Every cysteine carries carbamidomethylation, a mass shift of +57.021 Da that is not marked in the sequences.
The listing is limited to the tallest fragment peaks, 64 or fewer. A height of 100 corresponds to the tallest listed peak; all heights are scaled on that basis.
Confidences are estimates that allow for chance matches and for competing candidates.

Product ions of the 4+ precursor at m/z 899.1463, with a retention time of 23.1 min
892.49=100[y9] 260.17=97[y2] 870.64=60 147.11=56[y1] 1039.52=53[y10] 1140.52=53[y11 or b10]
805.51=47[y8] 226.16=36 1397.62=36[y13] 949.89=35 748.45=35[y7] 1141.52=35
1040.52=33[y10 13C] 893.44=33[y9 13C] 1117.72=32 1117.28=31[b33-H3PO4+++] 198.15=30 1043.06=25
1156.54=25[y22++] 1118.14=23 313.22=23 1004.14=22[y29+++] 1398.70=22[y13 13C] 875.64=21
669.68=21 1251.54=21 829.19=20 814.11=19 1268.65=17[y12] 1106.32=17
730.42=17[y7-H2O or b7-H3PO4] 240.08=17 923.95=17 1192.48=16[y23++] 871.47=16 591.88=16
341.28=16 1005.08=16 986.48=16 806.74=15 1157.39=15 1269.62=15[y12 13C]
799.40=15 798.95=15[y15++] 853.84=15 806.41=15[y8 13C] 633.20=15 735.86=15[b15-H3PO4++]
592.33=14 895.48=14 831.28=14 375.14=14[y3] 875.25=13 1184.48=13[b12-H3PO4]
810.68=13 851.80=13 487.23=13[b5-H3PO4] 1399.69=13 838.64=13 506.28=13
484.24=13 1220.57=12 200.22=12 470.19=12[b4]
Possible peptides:
#1 S[Phospho]SSKDSRPSQAAGDNQGDEAKEQTFSGGTSQDIK, 25%
#2 SSSKDSRPS[Phospho]QAAGDNQGDEAKEQTFSGGTSQDIK, 15%
#3 SS[Phospho]SKDSRPSQAAGDNQGDEAKEQTFSGGTSQDIK, 15%
#4 SSS[Phospho]KDSRPSQAAGDNQGDEAKEQTFSGGTSQDIK, 15%
Observed mass: 3592.556 Da

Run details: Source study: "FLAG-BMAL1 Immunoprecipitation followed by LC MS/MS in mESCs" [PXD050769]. Sample source (organism): Mus musculus. Sample details: strain: embryonic stem cells; material: nuclear extract; genotype: FLAG-BMAL1 expressing; treatment: anti-FLAG immunoprecipitation; extract: anti-FLAG pull-down, on-bead tryptic digest. For digestion, trypsin was used. Fragmentation was carried out by HCD, with LTQ Orbitrap as the instrument. MS2 resolution: low (0.5 m/z tolerance).